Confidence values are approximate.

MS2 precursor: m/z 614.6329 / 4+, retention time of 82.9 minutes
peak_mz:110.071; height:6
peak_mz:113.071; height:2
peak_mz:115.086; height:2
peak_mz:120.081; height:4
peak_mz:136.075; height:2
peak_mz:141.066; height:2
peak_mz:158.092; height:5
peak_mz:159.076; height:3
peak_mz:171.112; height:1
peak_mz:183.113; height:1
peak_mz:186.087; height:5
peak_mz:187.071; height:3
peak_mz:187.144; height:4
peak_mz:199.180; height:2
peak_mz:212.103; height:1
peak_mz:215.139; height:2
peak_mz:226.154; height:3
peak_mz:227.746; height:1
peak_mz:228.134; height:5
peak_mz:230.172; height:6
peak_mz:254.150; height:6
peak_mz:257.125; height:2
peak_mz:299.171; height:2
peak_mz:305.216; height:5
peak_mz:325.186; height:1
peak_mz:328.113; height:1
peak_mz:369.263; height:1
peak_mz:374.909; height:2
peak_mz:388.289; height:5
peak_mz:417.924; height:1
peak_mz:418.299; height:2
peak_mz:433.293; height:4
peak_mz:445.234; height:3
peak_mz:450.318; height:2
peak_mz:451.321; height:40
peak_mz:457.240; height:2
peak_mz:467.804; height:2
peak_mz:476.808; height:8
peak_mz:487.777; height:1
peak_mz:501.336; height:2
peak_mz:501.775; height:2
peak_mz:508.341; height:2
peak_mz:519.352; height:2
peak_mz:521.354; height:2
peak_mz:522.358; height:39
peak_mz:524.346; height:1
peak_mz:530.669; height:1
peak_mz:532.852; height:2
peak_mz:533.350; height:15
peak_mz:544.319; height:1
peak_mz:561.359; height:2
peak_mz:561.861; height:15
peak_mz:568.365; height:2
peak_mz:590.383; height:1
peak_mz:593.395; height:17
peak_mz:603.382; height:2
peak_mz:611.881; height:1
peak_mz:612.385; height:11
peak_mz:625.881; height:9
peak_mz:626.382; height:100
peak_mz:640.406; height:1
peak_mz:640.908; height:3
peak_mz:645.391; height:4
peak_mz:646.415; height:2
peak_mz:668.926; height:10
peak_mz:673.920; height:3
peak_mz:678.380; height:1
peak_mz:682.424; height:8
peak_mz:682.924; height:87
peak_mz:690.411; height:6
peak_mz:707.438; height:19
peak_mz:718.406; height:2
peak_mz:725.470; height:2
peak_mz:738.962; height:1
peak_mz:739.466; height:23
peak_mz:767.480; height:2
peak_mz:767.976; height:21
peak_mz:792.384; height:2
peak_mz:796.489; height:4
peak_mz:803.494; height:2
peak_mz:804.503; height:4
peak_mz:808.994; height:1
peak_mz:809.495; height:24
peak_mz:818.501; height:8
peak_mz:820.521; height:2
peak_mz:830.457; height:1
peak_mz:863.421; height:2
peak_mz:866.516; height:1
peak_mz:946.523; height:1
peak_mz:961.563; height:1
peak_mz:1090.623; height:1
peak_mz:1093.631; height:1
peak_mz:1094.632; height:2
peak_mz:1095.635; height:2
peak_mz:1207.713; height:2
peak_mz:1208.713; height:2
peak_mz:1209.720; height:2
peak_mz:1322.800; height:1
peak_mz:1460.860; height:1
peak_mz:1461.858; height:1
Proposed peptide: (+304.21)-K(+304.21)QSLGELIGTLNAAK(+304.21)
Probability correct: 99%
Mods: a TMTpro tag on the N-terminus, a TMTpro tag on K1 and a TMTpro tag on K15; Formula: C91[13C]21H194N22[15N]6O31; Explained intensity: 74%; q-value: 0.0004; Stretches of unproven order: none
Labelled peaks:
141.066: internal GT-H2O
158.092: internal NA-CO
159.076: internal GT
171.112: internal LG
186.087: internal NA
187.071: internal GE
187.144: internal TL-CO
215.139: internal TL
228.134: internal LN
257.125: internal NAA
299.171: internal LNA
305.216: cleaved tag
369.263: b1++
433.293: b2++
451.321: y1
467.804: b3-H2O++
476.808: b3++
522.358: y2
524.346: b4-H2O++
533.350: b4++
561.861: b5++
593.395: y3
626.382: b6++
673.920: b7-H2O++
682.924: b7++
690.411: y4-NH3
707.438: y4
739.466: b8++
767.976: b9++
803.494: y5-NH3
809.495: b10-H2O++
818.501: b10++
820.521: y5
961.563: y7-NH3

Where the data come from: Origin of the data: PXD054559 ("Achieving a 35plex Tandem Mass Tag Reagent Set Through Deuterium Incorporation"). The sample material stems from Homo sapiens. Protease: trypsin. Ion dissociation was performed by HCD.